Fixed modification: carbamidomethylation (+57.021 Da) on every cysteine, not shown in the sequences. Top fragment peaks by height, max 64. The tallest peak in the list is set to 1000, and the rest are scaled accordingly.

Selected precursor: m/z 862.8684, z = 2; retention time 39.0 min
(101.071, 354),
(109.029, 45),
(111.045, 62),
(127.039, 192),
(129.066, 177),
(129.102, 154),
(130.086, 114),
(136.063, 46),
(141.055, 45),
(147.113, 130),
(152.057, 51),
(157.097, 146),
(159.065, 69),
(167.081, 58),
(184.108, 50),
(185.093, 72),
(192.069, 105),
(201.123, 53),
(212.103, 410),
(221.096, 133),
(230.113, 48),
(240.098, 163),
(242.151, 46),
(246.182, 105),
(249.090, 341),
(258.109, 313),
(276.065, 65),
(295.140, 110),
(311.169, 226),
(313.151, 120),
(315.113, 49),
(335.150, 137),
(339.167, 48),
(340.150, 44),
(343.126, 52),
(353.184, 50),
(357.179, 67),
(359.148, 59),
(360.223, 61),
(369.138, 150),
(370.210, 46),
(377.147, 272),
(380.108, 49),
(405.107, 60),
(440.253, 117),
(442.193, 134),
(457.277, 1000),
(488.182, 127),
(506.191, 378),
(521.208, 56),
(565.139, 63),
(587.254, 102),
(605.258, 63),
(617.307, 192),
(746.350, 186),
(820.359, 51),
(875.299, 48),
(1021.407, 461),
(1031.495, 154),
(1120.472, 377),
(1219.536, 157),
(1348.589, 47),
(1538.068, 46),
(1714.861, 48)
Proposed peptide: M[+15.9949]TQEVVCDECPNVK (confidence 99%)
Molecular formula: C68H113N19O27S3
Monoisotopic mass: 1723.7215 Da
Precursor mass error: +0.4 ppm
Share of listed intensity explained: 75%
Bonds covered: 11 of 13
Interpreted peaks: 101.071 -> Imm-Q | 129.102 -> y1-H2O | 130.086 -> y1-NH3 | 147.113 -> y1 | 184.108 -> int. PN-CO | 185.093 -> b2-CH4SO | 212.103 -> int. PN | 221.096 -> a2 | 230.113 -> int. TQ | 240.098 -> int. QE-H2O | 246.182 -> y2 | 249.090 -> b2 | 258.109 -> int. QE | 276.065 -> int. CD | 311.169 -> int. PNV | 313.151 -> b3-CH4SO | 339.167 -> int. QEV-H2O | 357.179 -> int. QEV | 360.223 -> y3 | 377.147 -> b3 | 405.107 -> int. CDE | 440.253 -> y4-NH3 | 442.193 -> b4-CH4SO | 457.277 -> y4 | 488.182 -> b4-H2O | 506.191 -> b4 | 565.139 -> int. CDEC | 587.254 -> b5-H2O | 605.258 -> b5 | 617.307 -> y5 | 746.350 -> y6 | 1021.407 -> y8 | 1120.472 -> y9 | 1219.536 -> y10 | 1348.589 -> y11

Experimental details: Species of origin: Homo sapiens. Dissociation method: HCD.